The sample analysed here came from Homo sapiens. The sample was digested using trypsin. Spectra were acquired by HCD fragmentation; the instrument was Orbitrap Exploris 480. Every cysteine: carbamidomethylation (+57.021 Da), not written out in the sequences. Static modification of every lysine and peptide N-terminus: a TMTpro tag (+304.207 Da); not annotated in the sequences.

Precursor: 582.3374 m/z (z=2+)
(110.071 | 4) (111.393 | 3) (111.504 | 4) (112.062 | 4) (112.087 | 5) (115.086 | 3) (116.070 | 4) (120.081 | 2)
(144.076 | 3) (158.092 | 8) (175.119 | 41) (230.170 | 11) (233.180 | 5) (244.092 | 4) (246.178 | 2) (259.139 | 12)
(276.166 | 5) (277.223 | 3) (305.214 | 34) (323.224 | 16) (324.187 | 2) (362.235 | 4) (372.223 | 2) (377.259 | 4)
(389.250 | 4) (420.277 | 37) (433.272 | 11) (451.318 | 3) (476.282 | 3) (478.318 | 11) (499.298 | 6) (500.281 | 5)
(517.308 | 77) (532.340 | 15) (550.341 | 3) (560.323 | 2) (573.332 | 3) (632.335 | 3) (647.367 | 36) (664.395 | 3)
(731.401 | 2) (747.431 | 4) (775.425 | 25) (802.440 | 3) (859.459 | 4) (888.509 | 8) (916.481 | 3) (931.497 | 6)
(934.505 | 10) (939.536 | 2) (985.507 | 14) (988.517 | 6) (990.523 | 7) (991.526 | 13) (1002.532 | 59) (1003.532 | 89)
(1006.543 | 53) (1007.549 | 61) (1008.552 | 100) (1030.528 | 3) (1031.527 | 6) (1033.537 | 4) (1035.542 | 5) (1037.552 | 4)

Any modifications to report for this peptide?
The answer is no.

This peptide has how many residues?
8 residues.

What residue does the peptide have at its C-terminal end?
It is arginine (R).

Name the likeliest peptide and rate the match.
- GAVDQLTR	secure

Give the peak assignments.
517.308: y4
175.119: y1
647.367: b4
305.214: whole tag
775.425: b5
532.340: b3
259.139: y2-NH3
433.272: b2
158.092: y1-NH3
888.509: b6
499.298: y4-H2O
500.281: y4-NH3
112.087: R-NH3 immonium
276.166: y2
389.250: y3
362.235: b1
747.431: a5
573.332: p-H2O²⁺
632.335: y5
802.440: y7
372.223: y3-NH3
731.401: y6

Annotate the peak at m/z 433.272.
The ion at m/z 433.272 is b2, corresponding to the first 2 residues (GA), charge 1+.

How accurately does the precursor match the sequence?
A theoretical m/z of 582.3388 puts the error at -2.4 ppm.

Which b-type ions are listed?
b1, b2, b3, b4, b5 and b6.

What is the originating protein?
Plasminogen activator inhibitor 1 (SERPINE1, P05121), residues 178 to 185.